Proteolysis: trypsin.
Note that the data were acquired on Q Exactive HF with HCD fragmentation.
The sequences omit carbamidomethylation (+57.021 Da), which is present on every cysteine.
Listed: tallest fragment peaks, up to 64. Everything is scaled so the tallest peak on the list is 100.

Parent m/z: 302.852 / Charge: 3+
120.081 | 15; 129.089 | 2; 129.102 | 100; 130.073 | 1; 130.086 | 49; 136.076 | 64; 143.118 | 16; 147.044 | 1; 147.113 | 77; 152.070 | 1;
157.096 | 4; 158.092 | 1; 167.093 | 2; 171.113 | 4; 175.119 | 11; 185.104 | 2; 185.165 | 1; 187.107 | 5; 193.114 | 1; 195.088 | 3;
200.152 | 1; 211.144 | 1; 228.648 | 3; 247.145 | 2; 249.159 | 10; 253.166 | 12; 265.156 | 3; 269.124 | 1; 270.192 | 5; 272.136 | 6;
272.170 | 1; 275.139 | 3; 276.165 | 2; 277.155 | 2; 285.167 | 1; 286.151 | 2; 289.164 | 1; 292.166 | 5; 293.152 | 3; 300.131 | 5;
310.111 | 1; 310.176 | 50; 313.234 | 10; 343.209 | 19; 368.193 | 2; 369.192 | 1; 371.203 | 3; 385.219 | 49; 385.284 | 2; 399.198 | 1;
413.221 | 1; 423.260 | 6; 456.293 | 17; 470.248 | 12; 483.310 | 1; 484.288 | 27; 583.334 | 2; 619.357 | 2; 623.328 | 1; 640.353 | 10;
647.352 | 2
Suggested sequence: IRDVIYK (0.99)
Monoisotopic mass: 905.5335 Da | Explained intensity: 75% | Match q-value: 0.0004 | Neutral mass: 905.534 Da | Stretches of unproven order: none
Interpreted peaks:
120.081 | 15 <n/a>; 129.089 | 2 <n/a>; 129.102 | 100 <y1-H2O>; 130.073 | 1 <n/a>; 130.086 | 49 <y1-NH3>; 136.076 | 64 <Y immonium>; 143.118 | 16 <n/a>; 147.044 | 1 <n/a>; 147.113 | 77 <y1>; 152.070 | 1 <n/a>;
157.096 | 4 <n/a>; 158.092 | 1 <n/a>; 167.093 | 2 <n/a>; 171.113 | 4 <n/a>; 175.119 | 11 <n/a>; 185.104 | 2 <n/a>; 185.165 | 1 <n/a>; 187.107 | 5 <n/a>; 193.114 | 1 <b3++>; 195.088 | 3 <n/a>;
200.152 | 1 <n/a>; 211.144 | 1 <n/a>; 228.648 | 3 <n/a>; 247.145 | 2 <n/a>; 249.159 | 10 <internal IY-CO>; 253.166 | 12 <b2-NH3>; 265.156 | 3 <y6+++>; 269.124 | 1 <n/a>; 270.192 | 5 <b2>; 272.136 | 6 <internal RD>;
272.170 | 1 <n/a>; 275.139 | 3 <n/a>; 276.165 | 2 <n/a>; 277.155 | 2 <internal IY>; 285.167 | 1 <n/a>; 286.151 | 2 <n/a>; 289.164 | 1 <n/a>; 292.166 | 5 <y2-H2O>; 293.152 | 3 <y2-NH3>; 300.131 | 5 <n/a>;
310.111 | 1 <n/a>; 310.176 | 50 <y2>; 313.234 | 10 <n/a>; 343.209 | 19 <n/a>; 368.193 | 2 <b3-NH3>; 369.192 | 1 <n/a>; 371.203 | 3 <internal RDV>; 385.219 | 49 <b3>; 385.284 | 2 <n/a>; 399.198 | 1 <n/a>;
413.221 | 1 <n/a>; 423.260 | 6 <y3>; 456.293 | 17 <a4>; 470.248 | 12 <n/a>; 483.310 | 1 <n/a>; 484.288 | 27 <b4>; 583.334 | 2 <n/a>; 619.357 | 2 <n/a>; 623.328 | 1 <n/a>; 640.353 | 10 <n/a>;
647.352 | 2 <n/a>